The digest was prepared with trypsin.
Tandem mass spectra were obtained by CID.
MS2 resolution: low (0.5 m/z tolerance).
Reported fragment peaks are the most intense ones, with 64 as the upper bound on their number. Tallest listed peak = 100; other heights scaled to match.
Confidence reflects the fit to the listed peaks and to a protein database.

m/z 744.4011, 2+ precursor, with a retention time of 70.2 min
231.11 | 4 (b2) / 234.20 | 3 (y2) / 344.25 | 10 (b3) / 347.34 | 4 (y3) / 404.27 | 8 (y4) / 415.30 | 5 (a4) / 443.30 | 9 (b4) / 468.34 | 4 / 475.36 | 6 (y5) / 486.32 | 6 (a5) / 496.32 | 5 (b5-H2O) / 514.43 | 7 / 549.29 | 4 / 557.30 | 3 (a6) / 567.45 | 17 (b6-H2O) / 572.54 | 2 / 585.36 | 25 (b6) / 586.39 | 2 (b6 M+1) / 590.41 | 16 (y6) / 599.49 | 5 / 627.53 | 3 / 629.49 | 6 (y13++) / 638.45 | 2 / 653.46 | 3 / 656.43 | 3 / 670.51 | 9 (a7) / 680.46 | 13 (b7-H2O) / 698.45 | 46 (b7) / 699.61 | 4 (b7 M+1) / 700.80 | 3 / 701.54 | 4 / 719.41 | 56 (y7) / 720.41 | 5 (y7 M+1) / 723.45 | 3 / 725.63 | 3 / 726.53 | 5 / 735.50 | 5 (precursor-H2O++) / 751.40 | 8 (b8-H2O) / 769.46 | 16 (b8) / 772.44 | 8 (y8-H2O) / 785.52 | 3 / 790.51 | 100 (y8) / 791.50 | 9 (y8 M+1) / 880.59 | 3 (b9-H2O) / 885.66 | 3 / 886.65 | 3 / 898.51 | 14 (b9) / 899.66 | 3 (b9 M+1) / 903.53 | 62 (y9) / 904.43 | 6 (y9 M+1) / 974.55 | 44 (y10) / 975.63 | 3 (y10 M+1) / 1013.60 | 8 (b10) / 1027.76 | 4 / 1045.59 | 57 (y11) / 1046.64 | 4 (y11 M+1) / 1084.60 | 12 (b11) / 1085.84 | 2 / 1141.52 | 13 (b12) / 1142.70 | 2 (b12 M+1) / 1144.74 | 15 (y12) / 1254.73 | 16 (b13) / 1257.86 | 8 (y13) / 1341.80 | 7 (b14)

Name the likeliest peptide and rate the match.
TELVAAIAEDAGLSK
Estimated confidence: almost certain